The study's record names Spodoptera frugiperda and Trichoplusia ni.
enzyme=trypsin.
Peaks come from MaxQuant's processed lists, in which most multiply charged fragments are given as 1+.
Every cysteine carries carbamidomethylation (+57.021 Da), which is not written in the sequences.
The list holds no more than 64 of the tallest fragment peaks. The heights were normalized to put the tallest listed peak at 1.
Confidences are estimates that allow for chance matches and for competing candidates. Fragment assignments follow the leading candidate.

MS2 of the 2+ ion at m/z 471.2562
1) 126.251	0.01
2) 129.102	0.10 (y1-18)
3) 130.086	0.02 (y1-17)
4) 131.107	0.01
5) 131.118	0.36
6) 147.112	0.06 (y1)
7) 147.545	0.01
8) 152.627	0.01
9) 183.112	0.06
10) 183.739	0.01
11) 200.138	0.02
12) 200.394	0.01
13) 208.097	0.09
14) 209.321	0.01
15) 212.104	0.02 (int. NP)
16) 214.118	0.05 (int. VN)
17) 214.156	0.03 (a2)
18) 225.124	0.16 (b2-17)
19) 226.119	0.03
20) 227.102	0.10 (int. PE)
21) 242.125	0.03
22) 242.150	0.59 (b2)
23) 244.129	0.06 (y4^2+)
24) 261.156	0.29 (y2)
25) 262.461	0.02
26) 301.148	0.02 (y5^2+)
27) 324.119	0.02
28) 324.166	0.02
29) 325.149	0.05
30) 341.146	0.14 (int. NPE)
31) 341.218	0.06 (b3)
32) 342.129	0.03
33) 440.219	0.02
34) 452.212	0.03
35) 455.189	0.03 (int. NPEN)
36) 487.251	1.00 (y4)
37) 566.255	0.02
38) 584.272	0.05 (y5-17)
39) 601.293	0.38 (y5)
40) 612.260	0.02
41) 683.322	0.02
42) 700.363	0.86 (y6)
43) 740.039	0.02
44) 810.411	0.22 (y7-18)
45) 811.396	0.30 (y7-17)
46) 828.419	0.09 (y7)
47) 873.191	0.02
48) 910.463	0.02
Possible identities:
  LQVNPENK [secure, 99%]
Calculated monoisotopic mass: 940.4978 Da | Precursor error: +0.1 ppm | Cleavages seen: 6 of 7 | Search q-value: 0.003 | Precursor neutral mass: 940.498 Da | Residues the ladder does not order: P5-E6